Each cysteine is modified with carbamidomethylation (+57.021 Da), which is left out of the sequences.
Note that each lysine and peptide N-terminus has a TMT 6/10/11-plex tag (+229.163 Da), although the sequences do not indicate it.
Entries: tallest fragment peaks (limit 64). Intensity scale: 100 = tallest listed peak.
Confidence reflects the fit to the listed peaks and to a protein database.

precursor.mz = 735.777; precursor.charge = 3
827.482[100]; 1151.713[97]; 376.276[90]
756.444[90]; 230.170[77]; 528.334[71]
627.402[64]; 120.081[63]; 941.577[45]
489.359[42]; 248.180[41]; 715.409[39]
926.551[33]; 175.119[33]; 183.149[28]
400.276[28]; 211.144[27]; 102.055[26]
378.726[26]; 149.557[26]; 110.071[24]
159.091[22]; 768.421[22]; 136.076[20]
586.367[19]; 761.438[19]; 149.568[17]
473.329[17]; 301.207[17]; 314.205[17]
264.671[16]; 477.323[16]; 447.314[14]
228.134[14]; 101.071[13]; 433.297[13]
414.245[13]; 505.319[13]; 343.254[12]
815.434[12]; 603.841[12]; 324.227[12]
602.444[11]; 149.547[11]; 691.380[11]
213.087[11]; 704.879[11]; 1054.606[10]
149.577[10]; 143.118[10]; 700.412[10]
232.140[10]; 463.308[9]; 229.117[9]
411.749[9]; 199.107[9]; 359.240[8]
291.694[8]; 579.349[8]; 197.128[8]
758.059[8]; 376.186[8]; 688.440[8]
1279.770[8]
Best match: AVQVEAVQPLLLENLALR [confident]
Formula: C97[13C]4H174N25[15N]O28
Share of listed intensity explained: 54%
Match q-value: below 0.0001
Protein match: Ran guanine nucleotide release factor (RANGRF, A0A287AY47)
Protein positions: 79-96
Protein's organism: Sus scrofa
Measured neutral mass: 2204.309 Da
Annotated peaks:
827.48: b6
1151.71: y10
756.44: b5
230.17: tag ion
528.33: b3
627.40: b4
941.58: y8
715.41: y6
926.55: b7
175.12: y1
183.15: internal PL-CO
400.28: b2
211.14: internal PL
102.06: immonium E
586.37: y5
301.21: b1
228.13: internal VQ
101.07: immonium Q
324.23: internal PLL
1054.61: b8
229.12: internal VE
359.24: y3
1279.77: y11

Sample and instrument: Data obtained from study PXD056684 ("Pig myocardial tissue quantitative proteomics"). The sample was taken from Sus scrofa domesticus. Experimental condition: strain: Large White; material: myocardial tissue. Protein digestion was performed with trypsin. Fragmentation was carried out by HCD, with Orbitrap Fusion as the instrument.